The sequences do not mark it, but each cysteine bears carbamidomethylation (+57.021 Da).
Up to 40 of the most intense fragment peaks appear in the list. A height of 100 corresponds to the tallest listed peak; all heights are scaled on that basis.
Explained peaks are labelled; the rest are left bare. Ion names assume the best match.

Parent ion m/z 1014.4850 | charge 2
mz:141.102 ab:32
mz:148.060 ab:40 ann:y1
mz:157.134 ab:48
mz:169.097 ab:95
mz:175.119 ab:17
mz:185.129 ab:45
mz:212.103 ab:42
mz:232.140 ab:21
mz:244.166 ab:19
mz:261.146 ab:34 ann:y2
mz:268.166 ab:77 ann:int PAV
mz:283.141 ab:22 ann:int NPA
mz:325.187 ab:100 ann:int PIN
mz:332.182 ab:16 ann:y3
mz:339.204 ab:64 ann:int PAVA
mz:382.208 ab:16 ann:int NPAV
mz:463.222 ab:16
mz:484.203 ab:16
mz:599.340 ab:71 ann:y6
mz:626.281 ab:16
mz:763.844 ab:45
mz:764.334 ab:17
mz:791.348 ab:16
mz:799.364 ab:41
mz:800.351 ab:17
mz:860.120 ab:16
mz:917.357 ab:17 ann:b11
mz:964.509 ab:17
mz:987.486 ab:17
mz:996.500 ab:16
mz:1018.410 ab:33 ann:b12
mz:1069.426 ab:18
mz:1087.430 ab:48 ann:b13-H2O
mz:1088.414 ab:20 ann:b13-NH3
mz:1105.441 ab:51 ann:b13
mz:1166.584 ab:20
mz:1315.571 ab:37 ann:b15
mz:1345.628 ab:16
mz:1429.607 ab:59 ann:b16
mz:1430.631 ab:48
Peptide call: EAAGGNDSSGATSPINPAVALE
Chance of being right: 0.90
Elemental formula: C83H134N24O35 | Theoretical neutral mass: 2026.9443 Da | Mass error: +5.5 ppm | Share of listed intensity explained: 51% | Backbone bonds with an ion: 8 of 21 | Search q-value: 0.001 | Neutral mass: 2026.955 Da | Order not fixed by the main ion series: E1-A11, P14-I15, P17-V19

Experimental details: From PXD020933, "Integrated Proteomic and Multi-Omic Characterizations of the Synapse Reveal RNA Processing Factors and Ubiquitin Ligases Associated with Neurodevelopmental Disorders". The study covers Homo sapiens and Mus musculus. Conditions of this sample: strain: hiPSC-derived induced neurons; material: induced neurons; time: 3 weeks; extract: postsynaptic density fraction. The proteins were cleaved with trypsin. For these measurements the instrument was Q Exactive and fragmentation was done by HCD.